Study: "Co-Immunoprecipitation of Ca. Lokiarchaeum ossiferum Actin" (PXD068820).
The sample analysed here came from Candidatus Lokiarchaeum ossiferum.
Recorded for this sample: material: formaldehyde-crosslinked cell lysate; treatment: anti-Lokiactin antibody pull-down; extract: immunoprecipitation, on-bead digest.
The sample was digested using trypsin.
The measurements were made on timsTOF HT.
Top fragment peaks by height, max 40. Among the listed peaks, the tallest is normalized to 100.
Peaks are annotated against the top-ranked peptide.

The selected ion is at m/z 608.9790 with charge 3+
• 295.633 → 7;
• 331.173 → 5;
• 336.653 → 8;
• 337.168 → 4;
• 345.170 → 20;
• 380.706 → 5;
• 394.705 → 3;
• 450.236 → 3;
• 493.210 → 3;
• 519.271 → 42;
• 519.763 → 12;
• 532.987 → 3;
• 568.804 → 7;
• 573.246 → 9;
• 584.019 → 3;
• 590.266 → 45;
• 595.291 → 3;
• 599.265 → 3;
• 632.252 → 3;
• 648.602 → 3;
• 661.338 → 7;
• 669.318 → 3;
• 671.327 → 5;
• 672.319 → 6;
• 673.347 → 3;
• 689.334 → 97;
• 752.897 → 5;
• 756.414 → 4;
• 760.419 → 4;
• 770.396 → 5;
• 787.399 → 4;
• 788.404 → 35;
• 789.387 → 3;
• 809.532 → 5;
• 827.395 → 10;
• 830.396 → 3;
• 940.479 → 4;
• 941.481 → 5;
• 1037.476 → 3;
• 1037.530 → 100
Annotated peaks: y7 827.395, y8 940.479, y9 1037.530, y9(2+) 519.271, y10(2+) 568.804, b6 590.266, b6(2+) 295.633, b7 689.334, b7(2+) 345.170, b8 788.404, b8(2+) 394.705, y15-NH3(2+) 787.399, b7-H2O 671.327, b8-H2O 770.396, a7 661.338, y8+i 941.481
Possible identities:
1) PHSPGNVVPLSELYGMK | high
Modifications: none; Elemental formula: C82H129N21O24S; Monoisotopic mass: 1823.9240 Da; Matched intensity: 79%; Backbone bonds with an ion: 5 of 16; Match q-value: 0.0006; Protein: 3-isopropylmalate dehydratase large subunit (NEF87_000074, A0ABY6HMI2); Protein's organism: Candidatus Lokiarchaeum; Stretches of unproven order: P1-N6, S11-K17